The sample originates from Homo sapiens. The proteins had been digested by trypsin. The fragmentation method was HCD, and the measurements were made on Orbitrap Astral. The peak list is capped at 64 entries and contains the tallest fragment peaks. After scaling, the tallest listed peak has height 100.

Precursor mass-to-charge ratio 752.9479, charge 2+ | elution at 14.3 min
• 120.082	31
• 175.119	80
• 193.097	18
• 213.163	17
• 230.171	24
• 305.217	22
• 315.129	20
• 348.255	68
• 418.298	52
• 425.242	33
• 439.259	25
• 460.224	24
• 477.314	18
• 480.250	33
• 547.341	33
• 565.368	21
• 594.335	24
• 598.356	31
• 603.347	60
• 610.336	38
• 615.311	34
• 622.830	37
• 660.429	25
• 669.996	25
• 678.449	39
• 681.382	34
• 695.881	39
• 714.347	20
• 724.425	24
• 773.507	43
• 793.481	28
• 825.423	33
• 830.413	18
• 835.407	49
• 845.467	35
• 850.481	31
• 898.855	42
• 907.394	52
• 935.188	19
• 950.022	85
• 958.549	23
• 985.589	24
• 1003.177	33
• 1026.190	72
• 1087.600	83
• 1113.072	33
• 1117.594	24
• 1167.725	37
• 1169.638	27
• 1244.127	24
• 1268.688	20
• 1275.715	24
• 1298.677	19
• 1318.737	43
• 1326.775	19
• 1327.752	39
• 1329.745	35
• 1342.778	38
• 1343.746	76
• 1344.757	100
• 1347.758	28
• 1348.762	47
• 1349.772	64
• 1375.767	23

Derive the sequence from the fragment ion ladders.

For precursor m/z 752.9479 and charge 2+: neutral mass 1503.881 Da.

y series from the C-terminal end, starting value H2O + H+ (19.018):
y1 175.119: +156.101 = R
y(n) 603.347: +428.228 = a stretch of undetermined residues
y(n) 845.467: +242.120 = tentatively E + L/I, or N + Q, order unknown
y(n) 958.549: +113.082 = L/I
y(n) 1087.600: +129.051 = E
Difference between MH+ and the last y ion: 417.29 = L/I with the terminal +304.21

Here is the b series, read from the N-terminus and starting from a proton (1.007):
b1 418.298: +417.291 = L/I with the terminal +304.21
b2 547.341: +129.043 = E
b3 660.429: +113.088 = L/I
b4 773.507: +113.078 = L/I

Across the two ladders, b 773.507 to the complement of y 603.347: 129.04 = E

So far the sequence reads [+304.2071]-LELLE<gap 428.228>R, with masses in place of the unread parts. Read L as L or I.

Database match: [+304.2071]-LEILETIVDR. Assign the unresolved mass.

TIVD weighs 428.227, for the gap of 428.228.
The peptide's calculated mass is 1503.883 Da.

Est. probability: 99%
Peaks accounted for: 175.119 y1+, 603.347 y5+, 845.467 y7+, 958.549 y8+, 1087.600 y9+, 418.298 b1+, 547.341 b2+, 660.429 b3+, 773.507 b4+, 985.589 b6-H2O+, 305.217 whole tag